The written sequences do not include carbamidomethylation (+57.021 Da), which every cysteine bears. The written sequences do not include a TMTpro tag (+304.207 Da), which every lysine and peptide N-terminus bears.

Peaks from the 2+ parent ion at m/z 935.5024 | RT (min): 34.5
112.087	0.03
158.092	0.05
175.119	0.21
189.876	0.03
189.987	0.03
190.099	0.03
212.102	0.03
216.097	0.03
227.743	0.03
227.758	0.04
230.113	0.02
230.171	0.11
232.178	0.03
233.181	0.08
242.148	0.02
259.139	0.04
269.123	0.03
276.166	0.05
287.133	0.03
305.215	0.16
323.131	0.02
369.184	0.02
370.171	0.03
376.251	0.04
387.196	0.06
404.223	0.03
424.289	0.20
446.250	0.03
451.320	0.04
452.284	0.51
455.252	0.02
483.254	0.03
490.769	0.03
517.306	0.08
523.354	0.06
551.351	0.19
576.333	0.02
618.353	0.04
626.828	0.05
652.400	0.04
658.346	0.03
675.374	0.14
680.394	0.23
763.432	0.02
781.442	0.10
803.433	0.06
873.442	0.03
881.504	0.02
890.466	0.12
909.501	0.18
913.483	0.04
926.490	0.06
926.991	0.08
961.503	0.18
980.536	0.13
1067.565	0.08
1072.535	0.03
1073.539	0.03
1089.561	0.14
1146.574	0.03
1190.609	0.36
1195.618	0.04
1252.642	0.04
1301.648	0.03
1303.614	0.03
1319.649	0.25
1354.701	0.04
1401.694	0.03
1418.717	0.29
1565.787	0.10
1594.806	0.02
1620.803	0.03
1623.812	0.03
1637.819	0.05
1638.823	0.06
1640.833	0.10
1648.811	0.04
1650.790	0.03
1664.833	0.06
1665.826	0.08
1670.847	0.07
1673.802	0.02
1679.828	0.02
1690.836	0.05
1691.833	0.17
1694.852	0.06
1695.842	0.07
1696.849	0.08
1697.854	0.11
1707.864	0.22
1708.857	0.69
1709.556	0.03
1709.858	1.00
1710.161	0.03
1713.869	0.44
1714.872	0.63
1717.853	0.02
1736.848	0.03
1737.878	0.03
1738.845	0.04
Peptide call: FVETQASQGTLQTR
Certainty: 99%
Alternatives: nothing close
Elemental formula: C74[13C]7H133N21[15N]2O27
Calculated monoisotopic mass: 1868.9917 Da
Matched intensity: 47%
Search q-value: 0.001
Protein: DNA-dependent protein kinase catalytic subunit (PRKDC, P78527)
Taxon: Homo sapiens
Peptide ends: one end was not made by the enzyme
Order not shown by the fragments: none
Annotated peaks: {"immonium R-NH3": 112.09, "y1-NH3": 158.09, "y1": 175.12, "int. TQ-H2O": 212.10, "int. SQ": 216.10, "int. TQ": 230.11, "int. LQ": 242.15, "y2-NH3": 259.14, "int. QAS-H2O": 269.12, "y2": 276.17, "int. QAS": 287.13, "cleaved tag": 305.22, "y3-NH3": 387.20, "y3": 404.22, "a1": 424.29, "b1": 452.28, "y4": 517.31, "a2": 523.35, "b2": 551.35, "y5": 618.35, "a3": 652.40, "y6-NH3": 658.35, "y6": 675.37, "b3": 680.39, "b4-H2O": 763.43, "b4": 781.44, "y7": 803.43, "y8-NH3": 873.44, "a5": 881.50, "y8": 890.47, "b5": 909.50, "p-H2O++": 926.49, "p-NH3++": 926.99, "y9": 961.50, "b6": 980.54, "b7": 1067.57, "y10-NH3": 1072.54, "y10-NH3 isotope": 1073.54, "y10": 1089.56, "y11": 1190.61, "b8": 1195.62, "b9": 1252.64, "y12-H2O": 1301.65, "y12": 1319.65, "y13-NH3": 1401.69, "y13": 1418.72}

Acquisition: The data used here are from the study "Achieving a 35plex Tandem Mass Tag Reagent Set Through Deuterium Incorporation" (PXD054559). Taxonomy: Homo sapiens. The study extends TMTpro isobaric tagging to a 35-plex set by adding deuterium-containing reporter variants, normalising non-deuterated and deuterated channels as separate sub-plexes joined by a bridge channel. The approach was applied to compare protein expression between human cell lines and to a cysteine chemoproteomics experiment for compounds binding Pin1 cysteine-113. The peptides come from proteins digested with trypsin. Spectra were acquired by HCD fragmentation.